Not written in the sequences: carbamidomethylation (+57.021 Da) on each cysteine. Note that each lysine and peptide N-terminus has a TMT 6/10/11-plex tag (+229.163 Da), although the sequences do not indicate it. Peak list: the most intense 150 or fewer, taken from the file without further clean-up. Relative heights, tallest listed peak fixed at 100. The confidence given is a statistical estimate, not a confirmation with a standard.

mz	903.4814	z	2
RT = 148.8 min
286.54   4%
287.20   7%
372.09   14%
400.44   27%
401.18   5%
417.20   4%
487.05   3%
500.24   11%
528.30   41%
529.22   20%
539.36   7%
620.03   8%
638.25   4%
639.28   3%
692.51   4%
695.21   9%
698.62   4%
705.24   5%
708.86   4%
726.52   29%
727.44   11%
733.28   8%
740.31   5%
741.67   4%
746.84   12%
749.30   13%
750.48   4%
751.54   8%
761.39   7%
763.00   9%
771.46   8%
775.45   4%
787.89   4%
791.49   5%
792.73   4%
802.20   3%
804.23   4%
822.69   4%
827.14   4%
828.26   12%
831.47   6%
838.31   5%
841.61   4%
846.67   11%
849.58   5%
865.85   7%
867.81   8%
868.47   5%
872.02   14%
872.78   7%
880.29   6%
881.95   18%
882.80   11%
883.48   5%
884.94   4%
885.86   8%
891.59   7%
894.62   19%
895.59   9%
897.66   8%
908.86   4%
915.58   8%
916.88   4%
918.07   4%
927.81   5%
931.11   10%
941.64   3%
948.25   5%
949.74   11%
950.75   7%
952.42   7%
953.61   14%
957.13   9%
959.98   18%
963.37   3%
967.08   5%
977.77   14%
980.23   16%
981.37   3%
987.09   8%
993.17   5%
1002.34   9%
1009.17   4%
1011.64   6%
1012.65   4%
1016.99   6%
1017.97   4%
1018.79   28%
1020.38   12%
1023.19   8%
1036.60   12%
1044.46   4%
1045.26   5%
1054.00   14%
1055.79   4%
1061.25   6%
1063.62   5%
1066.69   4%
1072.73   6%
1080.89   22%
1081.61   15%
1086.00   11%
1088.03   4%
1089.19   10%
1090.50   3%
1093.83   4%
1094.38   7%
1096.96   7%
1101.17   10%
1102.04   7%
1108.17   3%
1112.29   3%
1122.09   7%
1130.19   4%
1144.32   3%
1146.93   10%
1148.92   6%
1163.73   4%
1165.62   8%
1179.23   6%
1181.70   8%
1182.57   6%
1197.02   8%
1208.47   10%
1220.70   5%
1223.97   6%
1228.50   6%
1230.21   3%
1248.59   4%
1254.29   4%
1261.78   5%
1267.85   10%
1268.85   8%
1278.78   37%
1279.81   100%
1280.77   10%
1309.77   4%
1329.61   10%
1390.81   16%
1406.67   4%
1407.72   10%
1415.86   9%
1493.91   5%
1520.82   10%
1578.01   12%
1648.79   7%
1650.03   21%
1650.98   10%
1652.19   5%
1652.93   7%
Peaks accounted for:
539.36	y4+
751.54	y6+
1181.70	y10+
1278.78	y11+
400.44	b2+
528.30	b3+
726.52	b5+
1055.79	b8+
1267.85	b10+
1063.62	y9-NH3+
1163.73	y10-H2O+
1261.78	y11-NH3+
698.62	a5+
894.62	precursor-H2O++
727.44	b5+ isotope
1182.57	y10+ isotope
1268.85	b10+ isotope
Peptide candidates:
* GLQPTPMTLVFGCR (0.99)
PTMs: only the fixed ones
Calculated monoisotopic mass: 1804.9531 Da
Intensity explained: 17%
Cleavages seen: 6 of 13
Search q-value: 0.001
Taxon: Homo sapiens
Stretches of unproven order: G1-L2, P6-T8, L9-V10, F11-R14

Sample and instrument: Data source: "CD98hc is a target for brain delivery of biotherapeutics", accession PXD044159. Source species: Homo sapiens. Digestion was done with trypsin. MS2 spectra: CID, acquired on Orbitrap Fusion. Fragment tolerance: 0.5 m/z.